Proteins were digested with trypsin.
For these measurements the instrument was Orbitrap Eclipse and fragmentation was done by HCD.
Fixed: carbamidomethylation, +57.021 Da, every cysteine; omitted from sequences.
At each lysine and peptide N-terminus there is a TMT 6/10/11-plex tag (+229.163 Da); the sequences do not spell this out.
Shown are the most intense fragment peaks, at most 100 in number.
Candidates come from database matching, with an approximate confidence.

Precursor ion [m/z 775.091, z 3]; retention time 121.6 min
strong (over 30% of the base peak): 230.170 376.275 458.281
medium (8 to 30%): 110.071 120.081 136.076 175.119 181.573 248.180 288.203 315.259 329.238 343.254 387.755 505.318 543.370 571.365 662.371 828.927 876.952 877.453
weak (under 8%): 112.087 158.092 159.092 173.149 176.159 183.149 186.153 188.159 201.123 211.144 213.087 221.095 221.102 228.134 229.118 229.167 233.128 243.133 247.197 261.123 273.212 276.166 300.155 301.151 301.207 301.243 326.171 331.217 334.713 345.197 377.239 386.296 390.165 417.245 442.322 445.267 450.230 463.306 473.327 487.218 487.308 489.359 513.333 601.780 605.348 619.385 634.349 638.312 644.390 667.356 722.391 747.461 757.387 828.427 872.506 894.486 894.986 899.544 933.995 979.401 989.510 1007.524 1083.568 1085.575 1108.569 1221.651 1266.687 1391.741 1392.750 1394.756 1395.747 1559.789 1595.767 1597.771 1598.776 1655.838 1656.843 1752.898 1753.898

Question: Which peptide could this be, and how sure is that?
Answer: LDLPPYETFEDLREK
Assignment confidence: confident

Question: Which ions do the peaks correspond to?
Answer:
112.09  R-NH3 immonium
120.08  F immonium
136.08  Y immonium
230.17  intact tag
315.26  a1
326.17  internal DLP
331.22  y3 2+
343.25  b1
376.28  y1
387.76  y4 2+
390.17  internal PYE
445.27  y5 2+
458.28  b2
487.22  internal PPYE
487.31  y2-H2O
505.32  y2
543.37  a3
571.37  b3
644.39  y3-NH3
747.46  b5-H2O
828.43  y11 2+
828.93  y11 2+ 13C
872.51  y5-NH3
876.95  y12 2+
877.45  y12 2+ 13C
1266.69  y8
1655.84  y11
1656.84  y11 13C
1752.90  y12
1753.90  y12 13C

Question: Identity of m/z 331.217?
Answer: The peak at m/z 331.217 belongs to y3 2+, i.e. the last 3 residues (REK), charge 2+.